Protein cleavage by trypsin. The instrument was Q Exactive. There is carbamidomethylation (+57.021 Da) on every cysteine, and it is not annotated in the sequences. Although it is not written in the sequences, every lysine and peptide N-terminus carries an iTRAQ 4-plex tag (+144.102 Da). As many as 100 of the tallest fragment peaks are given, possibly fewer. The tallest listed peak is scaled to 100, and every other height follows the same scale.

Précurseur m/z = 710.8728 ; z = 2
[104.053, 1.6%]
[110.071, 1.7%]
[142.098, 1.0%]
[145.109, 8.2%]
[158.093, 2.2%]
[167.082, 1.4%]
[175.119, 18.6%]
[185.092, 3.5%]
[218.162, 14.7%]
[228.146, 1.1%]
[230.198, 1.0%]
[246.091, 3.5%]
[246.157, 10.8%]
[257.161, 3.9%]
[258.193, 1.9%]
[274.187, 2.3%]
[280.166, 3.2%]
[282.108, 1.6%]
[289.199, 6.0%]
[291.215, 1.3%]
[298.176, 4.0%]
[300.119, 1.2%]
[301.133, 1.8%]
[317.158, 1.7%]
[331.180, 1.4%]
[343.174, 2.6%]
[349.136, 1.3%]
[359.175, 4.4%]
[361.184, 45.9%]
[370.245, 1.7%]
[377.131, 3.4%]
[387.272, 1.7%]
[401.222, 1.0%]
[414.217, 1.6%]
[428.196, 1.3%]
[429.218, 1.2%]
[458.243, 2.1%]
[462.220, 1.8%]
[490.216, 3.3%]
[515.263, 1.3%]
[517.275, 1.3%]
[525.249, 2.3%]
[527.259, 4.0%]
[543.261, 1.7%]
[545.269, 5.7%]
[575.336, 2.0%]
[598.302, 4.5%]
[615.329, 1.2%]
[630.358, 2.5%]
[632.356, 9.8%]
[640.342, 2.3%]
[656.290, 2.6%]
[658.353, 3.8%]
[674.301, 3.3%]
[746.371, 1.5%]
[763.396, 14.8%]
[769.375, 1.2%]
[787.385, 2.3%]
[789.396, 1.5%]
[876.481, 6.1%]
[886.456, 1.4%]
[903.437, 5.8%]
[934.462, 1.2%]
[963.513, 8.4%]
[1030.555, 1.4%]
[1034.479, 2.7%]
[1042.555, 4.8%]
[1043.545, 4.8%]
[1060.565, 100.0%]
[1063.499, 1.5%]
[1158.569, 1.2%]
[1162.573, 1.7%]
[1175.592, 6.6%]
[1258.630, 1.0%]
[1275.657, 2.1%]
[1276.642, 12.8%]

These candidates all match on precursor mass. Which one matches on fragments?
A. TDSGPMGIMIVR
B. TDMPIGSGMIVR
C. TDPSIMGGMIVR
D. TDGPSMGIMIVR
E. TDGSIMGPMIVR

Candidate C.

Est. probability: 99%
Ions assigned: y1 at 175.119, y2 at 274.187, y3 at 387.272, y5 at 575.336, y6 at 632.356, y7 at 763.396, y8 at 876.481, y9 at 963.513, y10 at 1060.565, y11 at 1175.592, b1 at 246.157, b2 at 361.184, b4 at 545.269, b5 at 658.353, b6 at 789.396, b8 at 903.437, b9 at 1034.479, y1-NH3 at 158.093, y2-NH3 at 257.161, y3-NH3 at 370.245, y6-NH3 at 615.329, y7-NH3 at 746.371, y10-H2O at 1042.555, y10-NH3 at 1043.545, y11-NH3 at 1158.569, b2-H2O at 343.174, b4-H2O at 527.259, b5-H2O at 640.342, a1 at 218.162, a4 at 517.275, a5 at 630.358, internal-PS-H2O at 167.082, internal-PS at 185.092, internal-MGG at 246.091, internal-PSI-H2O at 280.166, internal-DPS-H2O at 282.108, internal-PSI at 298.176, internal-DPS at 300.119, internal-IMGG at 359.175, internal-MGGM at 377.131, internal-GMIV at 401.222, internal-PSIM at 429.218, internal-PSIMGG at 543.261, immonium M at 104.053, whole tag at 145.109